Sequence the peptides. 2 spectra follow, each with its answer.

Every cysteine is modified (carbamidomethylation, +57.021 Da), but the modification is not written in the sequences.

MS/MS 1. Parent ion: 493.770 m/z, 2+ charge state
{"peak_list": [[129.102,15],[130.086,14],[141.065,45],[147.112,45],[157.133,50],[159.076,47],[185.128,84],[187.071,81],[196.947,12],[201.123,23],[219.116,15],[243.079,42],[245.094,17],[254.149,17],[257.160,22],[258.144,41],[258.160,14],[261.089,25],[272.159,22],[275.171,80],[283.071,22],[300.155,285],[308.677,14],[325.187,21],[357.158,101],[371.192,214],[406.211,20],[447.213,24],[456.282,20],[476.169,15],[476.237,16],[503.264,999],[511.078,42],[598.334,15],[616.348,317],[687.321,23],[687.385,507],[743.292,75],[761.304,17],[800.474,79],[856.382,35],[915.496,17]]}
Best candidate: ADIAIPMQK (0.99)
Elemental formula: C43H75N11O13S
Calculated monoisotopic mass: 985.5267 Da
Intensity explained: 85%
Ion assignments:
- y4, 503.264
- y6, 687.385
- y5, 616.348
- b3, 300.155
- b4, 371.192
- internal PMQ, 357.158
- internal IA, 185.128
- b2, 187.071
- y2, 275.171
- y7, 800.474
- internal IA-28, 157.133
- a2, 159.076
- y1, 147.112
- y2-17, 258.144
- a3, 272.159
- y2-18, 257.160
- y3, 406.211
- y8, 915.496
- y1-18, 129.102
- y1-17, 130.086
- y5^2, 308.677

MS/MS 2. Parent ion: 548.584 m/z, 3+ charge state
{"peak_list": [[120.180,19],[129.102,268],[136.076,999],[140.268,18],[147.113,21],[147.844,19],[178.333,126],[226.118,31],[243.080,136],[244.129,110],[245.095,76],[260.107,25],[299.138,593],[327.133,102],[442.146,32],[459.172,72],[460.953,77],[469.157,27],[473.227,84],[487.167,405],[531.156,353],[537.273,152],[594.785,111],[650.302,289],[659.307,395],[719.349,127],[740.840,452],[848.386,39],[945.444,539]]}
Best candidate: YYEDKPEGGACAGVK (0.99)
Elemental formula: C71H106N18O25S
Calculated monoisotopic mass: 1642.7297 Da
Intensity explained: 75%
Ion assignments:
- imm Y, 136.076
- a2, 299.138
- y10, 945.444
- y14^2, 740.840
- y13^2, 659.307
- y13-18^2, 650.302
- y1-18, 129.102
- y11^2, 537.273
- y8, 719.349
- y12^2, 594.785
- internal DK, 244.129
- b2, 327.133
- y10^2, 473.227
- y9, 848.386
- y1, 147.113

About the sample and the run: The peptides come from proteins digested with trypsin. Acquisition: HCD on Orbitrap Fusion Lumos.